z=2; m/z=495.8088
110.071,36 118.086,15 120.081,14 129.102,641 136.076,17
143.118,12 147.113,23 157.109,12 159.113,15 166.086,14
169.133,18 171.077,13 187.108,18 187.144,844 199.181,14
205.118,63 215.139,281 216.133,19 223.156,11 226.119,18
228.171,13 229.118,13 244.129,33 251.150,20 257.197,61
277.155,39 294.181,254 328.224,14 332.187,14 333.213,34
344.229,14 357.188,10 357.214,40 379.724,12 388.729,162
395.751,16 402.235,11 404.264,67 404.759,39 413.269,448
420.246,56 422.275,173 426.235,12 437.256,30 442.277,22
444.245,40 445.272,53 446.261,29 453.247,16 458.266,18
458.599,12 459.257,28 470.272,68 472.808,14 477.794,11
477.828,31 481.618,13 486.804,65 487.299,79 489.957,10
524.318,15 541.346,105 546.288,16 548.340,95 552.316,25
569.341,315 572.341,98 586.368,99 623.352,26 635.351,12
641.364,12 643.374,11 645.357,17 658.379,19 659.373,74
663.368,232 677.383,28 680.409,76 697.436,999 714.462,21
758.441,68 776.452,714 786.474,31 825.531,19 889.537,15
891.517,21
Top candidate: REALVKKF
Confidence in the match: 99%
Modifications: none
Elemental formula: C46H79N13O11
Cleavages seen: 5 of 7
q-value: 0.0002
Protein: Telomeric repeat-binding factor 2-interacting protein 1 (TERF2IP, Q9NYB0)
Location: 378-385
Protein's organism: Homo sapiens
Order taken from the database: R1-A3
Fragment assignments:
m/z 166.086: y1
m/z 294.181: y2
m/z 422.275: y3
m/z 357.188: b3
m/z 470.272: b4
m/z 569.341: b5
m/z 697.436: b6
m/z 825.531: b7
m/z 413.269: b7²⁺
m/z 277.155: y2-NH3
m/z 453.247: b4-NH3
m/z 552.316: b5-NH3
m/z 680.409: b6-NH3
m/z 404.264: b7-H2O²⁺
m/z 404.759: b7-NH3²⁺
m/z 442.277: a4
m/z 541.346: a5
m/z 486.804: prec-H2O²⁺
m/z 487.299: prec-NH3²⁺
m/z 120.081: immonium F
Apparently also in the isolation window: TIIDKSKSV (2+, m/z 495.80): y1 118.086, y2 205.118, b2 215.139, b3 328.224, y3 333.213, y4 420.246, y5 548.340, b6 658.379, y6 663.368, y7 776.452, b7 786.474, y8 889.537

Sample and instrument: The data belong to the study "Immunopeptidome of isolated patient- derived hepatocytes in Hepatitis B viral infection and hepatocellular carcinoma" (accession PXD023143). Organism: Homo sapiens. Conditions of this sample: extract: HLA-I bound peptides (immunoprecipitation). The samples were not digested with a protease. The mass spectrometer used was Orbitrap Fusion Lumos, with HCD as the fragmentation method.